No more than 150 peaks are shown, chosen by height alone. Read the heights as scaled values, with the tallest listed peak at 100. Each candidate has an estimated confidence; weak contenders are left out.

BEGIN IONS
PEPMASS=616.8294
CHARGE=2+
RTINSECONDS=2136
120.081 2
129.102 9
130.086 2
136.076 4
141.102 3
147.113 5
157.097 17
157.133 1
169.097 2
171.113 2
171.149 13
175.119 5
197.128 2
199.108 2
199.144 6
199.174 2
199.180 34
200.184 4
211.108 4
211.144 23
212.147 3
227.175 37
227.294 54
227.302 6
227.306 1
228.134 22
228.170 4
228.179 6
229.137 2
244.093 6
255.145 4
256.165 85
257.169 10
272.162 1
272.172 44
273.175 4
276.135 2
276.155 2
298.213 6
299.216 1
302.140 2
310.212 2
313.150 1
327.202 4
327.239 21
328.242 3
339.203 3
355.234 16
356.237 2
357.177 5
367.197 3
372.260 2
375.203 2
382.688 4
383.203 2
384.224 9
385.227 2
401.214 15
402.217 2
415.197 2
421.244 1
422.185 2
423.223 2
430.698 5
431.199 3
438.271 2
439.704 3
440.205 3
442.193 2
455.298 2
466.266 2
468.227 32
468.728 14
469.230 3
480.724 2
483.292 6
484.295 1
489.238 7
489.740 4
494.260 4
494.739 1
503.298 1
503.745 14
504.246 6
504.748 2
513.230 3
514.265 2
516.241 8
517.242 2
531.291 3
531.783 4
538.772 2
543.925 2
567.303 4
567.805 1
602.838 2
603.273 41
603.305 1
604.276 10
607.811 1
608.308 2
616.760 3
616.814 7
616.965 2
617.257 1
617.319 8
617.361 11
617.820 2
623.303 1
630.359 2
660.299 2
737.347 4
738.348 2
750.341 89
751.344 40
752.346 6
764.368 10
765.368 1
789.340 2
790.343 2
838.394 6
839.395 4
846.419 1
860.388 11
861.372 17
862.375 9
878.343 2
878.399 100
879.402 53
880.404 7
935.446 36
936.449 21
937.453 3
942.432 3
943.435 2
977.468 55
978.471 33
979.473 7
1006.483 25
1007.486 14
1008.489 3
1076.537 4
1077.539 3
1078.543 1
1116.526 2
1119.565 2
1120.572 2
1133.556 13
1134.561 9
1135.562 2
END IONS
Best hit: LLAPTNEAFEK, 99%
Modified residues: none
Error: -0.5 ppm
Explained intensity: 22%
Bonds covered: 10 of 10
From protein: Transforming growth factor-beta-induced protein ig-h3 (TGFBI, Q15582)
Protein positions: 277-287
Neutral mass: 1231.644 Da
Identified fragments: 147.11 y(1)+ | 276.16 y(2)+ | 423.22 y(3)+ | 494.26 y(4)+ | 623.30 y(5)+ | 737.35 y(6)+ | 838.39 y(7)+ | 935.45 y(8)+ | 468.23 y(8)++ | 1006.48 y(9)+ | 503.75 y(9)++ | 1119.57 y(10)+ | 227.18 b(2)+ | 298.21 b(3)+ | 129.10 y(1)-H2O+ | 130.09 y(1)-NH3+ | 494.74 y(9)-H2O++ | 199.18 a(2)+ | 313.15 PTN internal | 442.19 PTNE internal | 513.23 PTNEA internal | 660.30 PTNEAF internal | 120.08 imm. F | 200.18 a(2)+ 13C | 299.22 b(3)+ 13C | 468.73 y(8)++ 13C | 469.23 y(8)++ 13C2 | 504.25 y(9)++ 13C | 504.75 y(9)++ 13C2 | 738.35 y(6)+ 13C | 839.40 y(7)+ 13C | 936.45 y(8)+ 13C | 937.45 y(8)+ 13C2 | 1007.49 y(9)+ 13C | 1008.49 y(9)+ 13C2 | 1120.57 y(10)+ 13C

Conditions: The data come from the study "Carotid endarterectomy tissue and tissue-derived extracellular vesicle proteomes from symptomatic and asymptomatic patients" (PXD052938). The sample comes from Homo sapiens. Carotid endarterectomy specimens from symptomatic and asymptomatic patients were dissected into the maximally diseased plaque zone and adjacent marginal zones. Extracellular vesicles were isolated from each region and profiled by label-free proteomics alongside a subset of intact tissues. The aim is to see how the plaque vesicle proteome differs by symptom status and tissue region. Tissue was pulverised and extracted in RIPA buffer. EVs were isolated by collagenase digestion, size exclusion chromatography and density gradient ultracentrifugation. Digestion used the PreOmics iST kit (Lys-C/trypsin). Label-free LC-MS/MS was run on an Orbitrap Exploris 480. Peptides were produced with trypsin as the protease. Acquisition: HCD on Orbitrap Exploris 480.